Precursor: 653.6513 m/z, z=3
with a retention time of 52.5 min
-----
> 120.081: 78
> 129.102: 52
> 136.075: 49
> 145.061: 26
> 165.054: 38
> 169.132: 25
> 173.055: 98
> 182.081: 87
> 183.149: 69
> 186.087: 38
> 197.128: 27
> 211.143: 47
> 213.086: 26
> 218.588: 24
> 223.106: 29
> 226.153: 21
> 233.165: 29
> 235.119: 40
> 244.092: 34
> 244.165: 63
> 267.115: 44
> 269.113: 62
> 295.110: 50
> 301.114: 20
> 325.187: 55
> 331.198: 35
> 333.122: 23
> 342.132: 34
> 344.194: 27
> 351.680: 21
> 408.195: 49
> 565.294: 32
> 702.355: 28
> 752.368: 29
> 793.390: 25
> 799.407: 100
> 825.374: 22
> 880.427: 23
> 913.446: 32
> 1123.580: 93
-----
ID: DGAGQM(ox)FIPLNPHAYSPK - very strong
Modifications: oxidation on M6; Molecular formula: C88H131N23O26S; Monoisotopic mass: 1957.9356 Da; Bond coverage: 10 of 17; Neutral mass: 1957.932 Da
Explained peaks: 799.407: y7+ | 173.055: b2+ | 1123.580: y10+ | 120.081: imm. F | 183.149: int(IP-CO) | 244.165: y2+ | 325.187: int(PLN) | 129.102: y1-H2O+ | 295.110: int(M(ox)F) | 136.075: imm. Y | 408.195: int(M(ox)FI) | 211.143: int(IP) | 267.115: int(M(ox)F-CO) | 235.119: int(PH) | 186.087: int(GQ) | 331.198: y3+ | 244.092: b3+ | 913.446: y8+ | 565.294: y5+ | 702.355: y6+ | 145.061: a2+ | 333.122: int(GQM(ox)) | 351.680: y6++ | 226.153: y2-H2O+ | 301.114: b4+

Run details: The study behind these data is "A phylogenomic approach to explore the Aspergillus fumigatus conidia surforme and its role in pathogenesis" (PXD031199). Digestion was done with trypsin. The instrument used was Q Exactive HF.